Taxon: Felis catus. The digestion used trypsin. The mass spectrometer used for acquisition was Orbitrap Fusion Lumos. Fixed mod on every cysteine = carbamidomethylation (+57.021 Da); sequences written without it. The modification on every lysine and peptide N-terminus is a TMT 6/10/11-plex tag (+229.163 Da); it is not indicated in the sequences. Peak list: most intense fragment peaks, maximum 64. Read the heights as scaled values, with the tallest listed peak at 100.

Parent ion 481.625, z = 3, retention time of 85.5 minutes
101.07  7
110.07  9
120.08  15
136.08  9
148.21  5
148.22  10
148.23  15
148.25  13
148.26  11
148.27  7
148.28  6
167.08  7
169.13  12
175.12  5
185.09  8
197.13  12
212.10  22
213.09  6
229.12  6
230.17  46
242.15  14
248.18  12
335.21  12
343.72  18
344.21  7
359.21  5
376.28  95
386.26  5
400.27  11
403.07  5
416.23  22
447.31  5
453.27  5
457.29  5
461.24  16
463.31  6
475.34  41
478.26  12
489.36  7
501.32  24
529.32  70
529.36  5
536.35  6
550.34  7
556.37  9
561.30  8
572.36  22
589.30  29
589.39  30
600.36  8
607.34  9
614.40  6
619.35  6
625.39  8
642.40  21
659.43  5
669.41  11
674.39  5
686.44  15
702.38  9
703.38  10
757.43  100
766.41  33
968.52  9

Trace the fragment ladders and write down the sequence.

The precursor has m/z 481.625 and charge 3+, which gives a neutral mass of 1441.853 Da.

y ions, from the C-terminus, starting at water plus a proton (19.018):
y1 376.28: +357.26 = K(+229.16)
y2 475.34: +99.06 = V
y3 589.39: +114.05 = N
y4 686.44: +97.05 = P
End of the y ladder to MH+: 756.42 = residues not identified by this step

b-ion series, N-terminus onward, starting at 1.007 (a proton):
b1 359.21: +358.20 = E with the terminal +229.16
b2 416.23: +57.02 = G
b3 529.32: +113.09 = L/I
b4 642.40: +113.08 = L/I
b5 757.43: +115.03 = D
b7 968.52: +211.09 = a mass that would fit N + P
Gap between the last b ion and the whole peptide (MH+, less water): 456.33 = a mass that would fit K(+229.16) + V

Answer: the peptide is EGLLDPNVK, with calculated mass 1441.855 Da. The masses do not tell L from I, so that choice is not read from the ladders.

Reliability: firm, 99%
Fragment ions: y1 376.28 | y2 475.34 | y3 589.39 | y4 686.44 | y4^2+ 343.72 | b1 359.21 | b2 416.23 | b3 529.32 | b4 642.40 | b5 757.43 | b7 968.52 | y3-NH3 572.36 | y4-NH3 669.41 | y4-NH3^2+ 335.21 | a3 501.32 | a4 614.40 | internal DP-CO 185.09 | internal PN 212.10 | internal DP 213.09 | internal LD 229.12 | whole tag 230.17